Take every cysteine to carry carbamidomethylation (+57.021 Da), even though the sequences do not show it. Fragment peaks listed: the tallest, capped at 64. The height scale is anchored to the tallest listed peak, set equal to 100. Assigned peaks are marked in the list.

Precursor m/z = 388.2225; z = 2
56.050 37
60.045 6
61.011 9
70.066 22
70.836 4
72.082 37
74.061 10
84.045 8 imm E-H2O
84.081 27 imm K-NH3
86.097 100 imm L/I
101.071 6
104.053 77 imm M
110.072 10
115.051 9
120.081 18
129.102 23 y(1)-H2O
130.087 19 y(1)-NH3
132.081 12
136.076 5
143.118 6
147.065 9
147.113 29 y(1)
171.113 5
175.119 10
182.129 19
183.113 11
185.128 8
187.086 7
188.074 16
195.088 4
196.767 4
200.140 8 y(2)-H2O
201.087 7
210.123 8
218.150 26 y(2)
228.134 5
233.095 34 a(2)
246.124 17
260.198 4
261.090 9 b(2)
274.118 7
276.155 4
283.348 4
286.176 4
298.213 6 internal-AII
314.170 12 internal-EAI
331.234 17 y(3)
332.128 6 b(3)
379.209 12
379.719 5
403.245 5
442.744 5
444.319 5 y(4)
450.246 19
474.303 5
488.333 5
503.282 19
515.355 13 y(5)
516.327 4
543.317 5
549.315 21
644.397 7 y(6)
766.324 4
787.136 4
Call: MEAIIAK
Chance of being right: 0.99
Competing matches: -
Modified residues: none; Bonds covered: 6 of 6; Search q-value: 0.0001; Source protein: Ezrin a (ezra, A0A8C4NRF9); Taxon: Dicentrarchus labrax; Order not shown by the fragments: none

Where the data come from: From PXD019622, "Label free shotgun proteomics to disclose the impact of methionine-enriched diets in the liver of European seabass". This sample is of Dicentrarchus labrax origin. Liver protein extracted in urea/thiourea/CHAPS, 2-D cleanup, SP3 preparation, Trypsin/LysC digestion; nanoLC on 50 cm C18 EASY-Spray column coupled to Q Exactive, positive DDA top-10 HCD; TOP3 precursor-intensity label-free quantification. Experimental condition: material: liver; time: 85 days of feeding. The digest was prepared with trypsin. The experiment used Q Exactive as its mass spectrometer.